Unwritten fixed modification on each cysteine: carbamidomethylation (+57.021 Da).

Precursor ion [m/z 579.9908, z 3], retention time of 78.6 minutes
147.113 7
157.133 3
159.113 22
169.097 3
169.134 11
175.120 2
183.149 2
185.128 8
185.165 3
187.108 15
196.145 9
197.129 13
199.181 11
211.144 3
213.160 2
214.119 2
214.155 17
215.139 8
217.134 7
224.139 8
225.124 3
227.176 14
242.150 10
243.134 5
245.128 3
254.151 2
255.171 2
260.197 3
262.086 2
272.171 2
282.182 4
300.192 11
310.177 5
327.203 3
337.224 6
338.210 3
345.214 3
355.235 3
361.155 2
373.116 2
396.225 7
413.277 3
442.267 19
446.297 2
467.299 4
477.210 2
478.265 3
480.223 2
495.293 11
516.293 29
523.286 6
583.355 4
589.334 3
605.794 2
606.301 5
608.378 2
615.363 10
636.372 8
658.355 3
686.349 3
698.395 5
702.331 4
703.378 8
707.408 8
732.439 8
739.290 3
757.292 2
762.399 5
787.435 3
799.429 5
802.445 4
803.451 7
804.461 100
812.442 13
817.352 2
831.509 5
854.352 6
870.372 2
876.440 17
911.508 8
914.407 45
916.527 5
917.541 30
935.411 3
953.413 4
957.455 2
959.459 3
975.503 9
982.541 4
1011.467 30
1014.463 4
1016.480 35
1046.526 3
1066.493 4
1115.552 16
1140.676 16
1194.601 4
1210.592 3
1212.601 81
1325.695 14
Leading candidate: SVLLLPVGCSEHSVLK
Confidence in the match: near certain
Mass error: +0.6 ppm; Backbone bonds with an ion: 12 of 15; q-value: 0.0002; Measured neutral mass: 1736.951 Da
Identified fragments:
147.11 → y1
260.20 → y2
446.30 → y4
583.36 → y5
799.43 → y7
959.46 → y8
1016.48 → y9
1115.55 → y10
1212.60 → y11
1325.70 → y12
187.11 → b2
300.19 → b3
413.28 → b4
215.14 → y4-NH3²⁺
1194.60 → y11-H2O
169.10 → b2-H2O
282.18 → b3-H2O
159.11 → a2
254.15 → internal-PVG
Looks chimeric with: QILPALNVYK, charge 2, m/z 579.85; its peaks: b2 242.15, y2 310.18, b3 355.24, y4 523.29, y5 636.37, y6 707.41, y7 804.46, y8 917.54

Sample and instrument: Sample conditions: organism: Cuerna striata; material: spermatostyles (pooled from several males); extract: SDS-PAGE gel slice, in-gel tryptic digest; fraction: gel slice 3. Protein cleavage by trypsin. Instrument used: Orbitrap Fusion Lumos.